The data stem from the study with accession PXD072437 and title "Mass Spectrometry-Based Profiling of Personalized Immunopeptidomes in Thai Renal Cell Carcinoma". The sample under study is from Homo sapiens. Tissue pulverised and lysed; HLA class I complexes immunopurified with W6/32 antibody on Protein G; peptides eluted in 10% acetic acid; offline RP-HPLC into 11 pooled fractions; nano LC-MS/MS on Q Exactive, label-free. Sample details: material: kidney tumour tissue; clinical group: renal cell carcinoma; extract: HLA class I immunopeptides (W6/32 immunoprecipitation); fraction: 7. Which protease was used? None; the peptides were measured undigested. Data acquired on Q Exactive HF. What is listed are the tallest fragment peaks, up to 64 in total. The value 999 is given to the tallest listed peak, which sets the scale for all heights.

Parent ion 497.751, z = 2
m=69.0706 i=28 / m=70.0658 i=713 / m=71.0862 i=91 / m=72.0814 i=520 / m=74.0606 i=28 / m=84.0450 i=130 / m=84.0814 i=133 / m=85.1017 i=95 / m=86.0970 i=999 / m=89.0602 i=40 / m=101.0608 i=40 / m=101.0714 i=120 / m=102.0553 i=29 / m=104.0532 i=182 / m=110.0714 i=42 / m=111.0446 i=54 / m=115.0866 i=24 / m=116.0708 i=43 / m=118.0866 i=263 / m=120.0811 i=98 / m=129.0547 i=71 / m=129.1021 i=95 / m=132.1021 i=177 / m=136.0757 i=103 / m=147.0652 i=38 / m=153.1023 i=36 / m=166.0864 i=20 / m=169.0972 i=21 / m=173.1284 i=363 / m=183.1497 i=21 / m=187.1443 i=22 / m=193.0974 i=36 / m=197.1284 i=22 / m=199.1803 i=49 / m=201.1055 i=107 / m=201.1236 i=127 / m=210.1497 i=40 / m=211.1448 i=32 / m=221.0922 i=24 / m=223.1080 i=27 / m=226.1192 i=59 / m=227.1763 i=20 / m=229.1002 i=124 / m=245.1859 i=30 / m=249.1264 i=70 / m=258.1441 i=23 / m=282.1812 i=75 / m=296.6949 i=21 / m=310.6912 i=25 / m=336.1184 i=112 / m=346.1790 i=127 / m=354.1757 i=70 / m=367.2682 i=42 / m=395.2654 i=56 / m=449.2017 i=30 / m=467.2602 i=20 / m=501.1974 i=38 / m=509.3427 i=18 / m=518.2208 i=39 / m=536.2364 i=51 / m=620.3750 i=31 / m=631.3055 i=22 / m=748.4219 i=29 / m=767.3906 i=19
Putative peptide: SLGYDLPMV (0.99)
Modifications: none | Elemental formula: C45H71N9O14S | Source protein: Spectrin alpha chain, non-erythrocytic 1 (SPTAN1, Q13813) | Residues: 2354-2362 | Taxon: Homo sapiens | Order not fixed by the main ion series: S1-L2, Y4-D5
Ion assignments:
- P immonium, 70.0658
- V immonium, 72.0814
- L/I immonium, 86.0970
- M immonium, 104.0532
- y1, 118.0866
- Y immonium, 136.0757
- a2, 173.1284
- int LP-CO, 183.1497
- int GY-CO, 193.0974
- int PM-CO, 201.1055
- b2, 201.1236
- int LP, 211.1448
- int GY, 221.0922
- int PM, 229.1002
- y2, 249.1264
- b3, 258.1441
- int GYD, 336.1184
- y3, 346.1790
- int LGYD, 449.2017
- b5-H2O, 518.2208
- b5, 536.2364
- b6-H2O, 631.3055